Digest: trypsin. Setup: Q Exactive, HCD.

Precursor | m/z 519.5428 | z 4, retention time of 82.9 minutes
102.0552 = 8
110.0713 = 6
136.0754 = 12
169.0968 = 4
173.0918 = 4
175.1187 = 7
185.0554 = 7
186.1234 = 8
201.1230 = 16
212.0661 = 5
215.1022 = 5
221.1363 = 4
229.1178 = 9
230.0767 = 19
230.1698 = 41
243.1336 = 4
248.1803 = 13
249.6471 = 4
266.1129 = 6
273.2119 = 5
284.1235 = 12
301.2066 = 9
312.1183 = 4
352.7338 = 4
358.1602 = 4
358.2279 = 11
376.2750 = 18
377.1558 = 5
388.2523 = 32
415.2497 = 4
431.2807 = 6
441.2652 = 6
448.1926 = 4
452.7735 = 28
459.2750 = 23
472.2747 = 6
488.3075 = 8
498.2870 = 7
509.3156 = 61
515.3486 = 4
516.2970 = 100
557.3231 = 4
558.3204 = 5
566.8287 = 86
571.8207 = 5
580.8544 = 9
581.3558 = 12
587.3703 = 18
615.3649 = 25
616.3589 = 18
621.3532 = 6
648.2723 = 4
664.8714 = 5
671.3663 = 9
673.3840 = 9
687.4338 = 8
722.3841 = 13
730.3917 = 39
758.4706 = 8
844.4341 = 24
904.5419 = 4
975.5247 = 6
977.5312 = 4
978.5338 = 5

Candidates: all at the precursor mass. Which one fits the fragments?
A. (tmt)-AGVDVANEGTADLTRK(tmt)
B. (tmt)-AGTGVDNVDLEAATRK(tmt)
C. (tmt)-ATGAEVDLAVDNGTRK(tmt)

B fits best. b and y ion matches: 3 for A, 16 for B and 3 for C.

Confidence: near certain
Matched peaks:
* 516.2970 = b4
* 566.8287 = y8 2+
* 509.3156 = y7 2+
* 230.1698 = cleaved tag
* 730.3917 = b6
* 388.2523 = y5 2+
* 452.7735 = y6 2+
* 615.3649 = b5
* 844.4341 = b7
* 459.2750 = b3
* 230.0767 = int. DN
* 587.3703 = a5
* 616.3589 = y9 2+
* 376.2750 = y1
* 201.1230 = int. DL-CO
* 722.3841 = y11-NH3 2+
* 358.2279 = b2
* 301.2066 = b1
* 673.3840 = y10 2+
* 229.1178 = int. DL
* 687.4338 = y4-NH3
* 102.0552 = E immonium
* 758.4706 = y5-NH3
* 498.2870 = b4-H2O
* 441.2652 = b3-H2O
* 431.2807 = a3
* 664.8714 = y10-NH3 2+
* 273.2119 = a1
* 558.3204 = y8-NH3 2+
* 215.1022 = int. VD
* 243.1336 = int. LE
* 358.1602 = int. DLE
* 515.3486 = y2-NH3
* 173.0918 = int. AT
* 352.7338 = y4 2+
* 904.5419 = y6